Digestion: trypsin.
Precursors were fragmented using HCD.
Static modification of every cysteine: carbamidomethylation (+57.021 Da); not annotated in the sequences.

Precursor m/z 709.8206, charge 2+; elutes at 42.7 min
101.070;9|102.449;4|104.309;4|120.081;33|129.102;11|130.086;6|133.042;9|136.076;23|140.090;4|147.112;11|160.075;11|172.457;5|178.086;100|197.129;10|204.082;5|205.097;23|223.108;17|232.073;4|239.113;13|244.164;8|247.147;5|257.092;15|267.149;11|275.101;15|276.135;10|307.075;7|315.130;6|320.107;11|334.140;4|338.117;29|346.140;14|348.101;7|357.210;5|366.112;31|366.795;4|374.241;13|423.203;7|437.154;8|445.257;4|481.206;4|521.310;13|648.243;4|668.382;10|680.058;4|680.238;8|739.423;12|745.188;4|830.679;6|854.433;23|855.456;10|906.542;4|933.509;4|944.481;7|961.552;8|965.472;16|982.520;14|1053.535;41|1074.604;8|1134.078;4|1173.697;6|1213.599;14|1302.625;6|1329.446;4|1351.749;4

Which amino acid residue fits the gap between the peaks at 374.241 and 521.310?
Peak-to-peak difference 147.069; matches phenylalanine (F), residue mass 147.068.

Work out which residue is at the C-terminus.
Residue: lysine (K).

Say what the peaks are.
101.070 -> immonium Q, 120.081 -> immonium F, 129.102 -> y1-H2O, 130.086 -> y1-NH3, 133.042 -> immonium C(cam), 136.076 -> immonium Y, 147.112 -> y1, 178.086 -> a1, 204.082 -> int CA-CO, 232.073 -> int CA, 276.135 -> int FQ, 315.130 -> int AQD, 334.140 -> int DAF, 338.117 -> a2, 348.101 -> b2-H2O, 357.210 -> y3-NH3, 366.112 -> b2, 374.241 -> y3, 423.203 -> int FFQ, 437.154 -> b3, 481.206 -> int DAFF, 521.310 -> y4, 668.382 -> y5, 680.238 -> b5, 739.423 -> y6, 854.433 -> y7, 965.472 -> y8-NH3, 1053.535 -> y9

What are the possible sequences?
[+42.0106]-YCAQDAFFQVK (prob. 0.99)

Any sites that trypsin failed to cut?
No missed cleavages.

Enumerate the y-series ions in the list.
y1, y3, y4, y5, y6, y7 and y9.

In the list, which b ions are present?
b2, b3 and b5.

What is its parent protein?
Delta(3,5)-Delta(2,4)-dienoyl-CoA isomerase, mitochondrial (ECH1, Q13011), residues 186 to 196.